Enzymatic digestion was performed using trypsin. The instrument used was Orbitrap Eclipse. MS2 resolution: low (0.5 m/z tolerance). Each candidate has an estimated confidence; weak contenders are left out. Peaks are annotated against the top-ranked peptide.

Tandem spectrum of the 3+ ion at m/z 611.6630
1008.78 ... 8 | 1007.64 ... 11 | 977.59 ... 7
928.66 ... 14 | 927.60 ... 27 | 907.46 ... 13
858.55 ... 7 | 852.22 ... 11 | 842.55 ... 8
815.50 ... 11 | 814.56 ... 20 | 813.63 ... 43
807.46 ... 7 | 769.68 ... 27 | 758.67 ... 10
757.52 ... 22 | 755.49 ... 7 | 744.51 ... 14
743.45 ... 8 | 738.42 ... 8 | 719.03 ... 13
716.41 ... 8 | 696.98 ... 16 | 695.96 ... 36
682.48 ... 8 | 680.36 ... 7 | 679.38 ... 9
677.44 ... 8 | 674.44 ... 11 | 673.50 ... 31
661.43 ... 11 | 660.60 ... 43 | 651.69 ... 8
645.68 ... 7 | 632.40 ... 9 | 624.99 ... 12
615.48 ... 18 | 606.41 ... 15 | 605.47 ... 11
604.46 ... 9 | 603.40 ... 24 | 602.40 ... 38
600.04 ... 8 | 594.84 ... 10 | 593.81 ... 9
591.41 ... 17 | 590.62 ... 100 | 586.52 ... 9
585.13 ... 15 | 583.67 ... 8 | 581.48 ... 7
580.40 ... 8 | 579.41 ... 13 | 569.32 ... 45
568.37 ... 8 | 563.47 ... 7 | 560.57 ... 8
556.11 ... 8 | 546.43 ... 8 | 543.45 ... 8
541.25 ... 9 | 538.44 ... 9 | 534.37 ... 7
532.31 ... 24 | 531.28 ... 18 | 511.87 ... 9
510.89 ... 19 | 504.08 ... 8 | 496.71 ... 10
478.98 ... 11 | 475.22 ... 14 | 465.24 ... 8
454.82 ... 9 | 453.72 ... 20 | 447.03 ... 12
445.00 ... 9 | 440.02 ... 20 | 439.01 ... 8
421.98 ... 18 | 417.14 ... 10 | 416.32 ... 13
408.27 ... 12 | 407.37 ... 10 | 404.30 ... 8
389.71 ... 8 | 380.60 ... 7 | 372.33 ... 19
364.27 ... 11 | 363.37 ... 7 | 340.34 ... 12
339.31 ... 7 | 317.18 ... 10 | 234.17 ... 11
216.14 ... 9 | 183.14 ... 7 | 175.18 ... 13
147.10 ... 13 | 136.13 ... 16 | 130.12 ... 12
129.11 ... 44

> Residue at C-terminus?
Lysine, written K.

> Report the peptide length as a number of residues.
Residues: 16.

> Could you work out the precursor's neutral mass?
1831.967 Da; that is (m/z − 1.00728) times 3.

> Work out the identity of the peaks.
y1 at 147.10, y2 at 234.17, y5 at 475.22, y7 at 716.41, y8 at 813.63, y8^2 at 407.37, y9 at 927.60, y12^2 at 651.69, b4 at 532.31, b5 at 679.38, b5^2 at 340.34, b6 at 807.46, b6^2 at 404.30, y2-H2O at 216.14, a1 or y1-H2O at 129.11, b8^2 or y14^3 at 510.89, y8+i at 814.56, y9+i at 928.66

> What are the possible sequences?
RM[Oxidation]LDM[Oxidation]KVNPIQGLASK
Est. probability: 99%

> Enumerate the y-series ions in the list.
y1, y2, y5, y7, y8, y9 and y12.

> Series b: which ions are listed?
b4, b5 and b6.

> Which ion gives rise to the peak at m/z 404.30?
Peak m/z 404.30 -> b6^2: the first 6 residues (RMLDMK), charge 2+.

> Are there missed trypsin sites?
Yes; the enzyme missed 2, after R1 and K6.